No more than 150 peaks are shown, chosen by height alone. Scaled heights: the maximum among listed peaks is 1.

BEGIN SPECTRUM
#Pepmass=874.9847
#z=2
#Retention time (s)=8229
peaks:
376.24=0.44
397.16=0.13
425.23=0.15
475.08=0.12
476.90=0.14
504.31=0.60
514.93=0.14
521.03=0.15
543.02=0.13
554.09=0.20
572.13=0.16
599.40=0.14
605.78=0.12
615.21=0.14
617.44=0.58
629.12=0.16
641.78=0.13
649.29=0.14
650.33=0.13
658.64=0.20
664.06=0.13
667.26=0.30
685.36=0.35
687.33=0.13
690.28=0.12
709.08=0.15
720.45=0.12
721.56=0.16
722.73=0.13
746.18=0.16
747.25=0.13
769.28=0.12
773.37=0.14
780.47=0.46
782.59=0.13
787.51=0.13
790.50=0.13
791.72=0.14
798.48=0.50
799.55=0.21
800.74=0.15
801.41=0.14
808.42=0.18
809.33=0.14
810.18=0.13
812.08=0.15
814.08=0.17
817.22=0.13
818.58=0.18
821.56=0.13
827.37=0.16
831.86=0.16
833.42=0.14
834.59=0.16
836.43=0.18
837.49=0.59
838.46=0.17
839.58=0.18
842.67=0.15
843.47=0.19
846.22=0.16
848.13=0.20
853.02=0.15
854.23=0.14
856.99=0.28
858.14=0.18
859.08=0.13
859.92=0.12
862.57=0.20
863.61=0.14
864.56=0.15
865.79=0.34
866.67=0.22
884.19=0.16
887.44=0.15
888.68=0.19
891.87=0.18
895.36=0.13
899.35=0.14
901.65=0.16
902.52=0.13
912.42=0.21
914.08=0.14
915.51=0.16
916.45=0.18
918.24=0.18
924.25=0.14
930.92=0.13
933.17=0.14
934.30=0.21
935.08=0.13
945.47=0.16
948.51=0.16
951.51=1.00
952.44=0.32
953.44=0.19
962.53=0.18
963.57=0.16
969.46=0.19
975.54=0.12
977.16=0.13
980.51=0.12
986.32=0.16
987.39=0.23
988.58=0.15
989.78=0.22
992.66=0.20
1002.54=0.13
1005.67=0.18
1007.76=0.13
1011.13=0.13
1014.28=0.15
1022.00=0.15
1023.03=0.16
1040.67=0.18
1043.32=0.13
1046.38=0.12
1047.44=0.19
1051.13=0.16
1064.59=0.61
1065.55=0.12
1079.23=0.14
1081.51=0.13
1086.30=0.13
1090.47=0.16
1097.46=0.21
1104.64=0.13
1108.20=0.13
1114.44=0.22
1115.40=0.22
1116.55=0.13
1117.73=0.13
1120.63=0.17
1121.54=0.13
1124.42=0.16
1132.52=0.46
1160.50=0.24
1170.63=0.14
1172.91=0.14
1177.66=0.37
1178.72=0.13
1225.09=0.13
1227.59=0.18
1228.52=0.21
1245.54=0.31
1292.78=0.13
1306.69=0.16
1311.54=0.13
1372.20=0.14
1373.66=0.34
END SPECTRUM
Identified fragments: 376.24 is y1+, 504.31 is y2+, 617.44 is y3+, 780.47 is y4+, 837.49 is y5+, 951.51 is y6+, 1064.59 is y7+, 1177.66 is y8+, 1306.69 is y9+, 685.36 is b6+, 798.48 is b7+, 912.42 is b8+, 969.46 is b9+, 1132.52 is b10+, 1245.54 is b11+, 1373.66 is b12+, 599.40 is y3-H2O+, 667.26 is b6-H2O+, 1227.59 is b11-H2O+, 865.79 is precursor-H2O++, 799.55 is b7+ iso1, 838.46 is y5+ iso1, 952.44 is y6+ iso1, 1065.55 is y7+ iso1, 1178.72 is y8+ iso1
Peptide: EEALELINGYIQK(tmt) - 99%
PTMs: a TMT 6/10/11-plex tag on K13
Calculated monoisotopic mass: 1747.9559 Da
Precursor error: -0.6 ppm
Matched intensity: 32%
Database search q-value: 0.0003
From protein: Peptidyl-prolyl cis-trans isomerase NIMA-interacting 1 (PIN1, Q13526)
Precursor neutral mass: 1747.955 Da
Residues whose order the peaks leave open: E1-L4

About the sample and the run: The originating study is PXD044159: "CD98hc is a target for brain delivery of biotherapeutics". The sample analysed here came from Homo sapiens. Digestion: trypsin. Fragmentation: CID; instrument: Orbitrap Fusion. Fragments were measured at unit resolution, so match them within 0.5 m/z.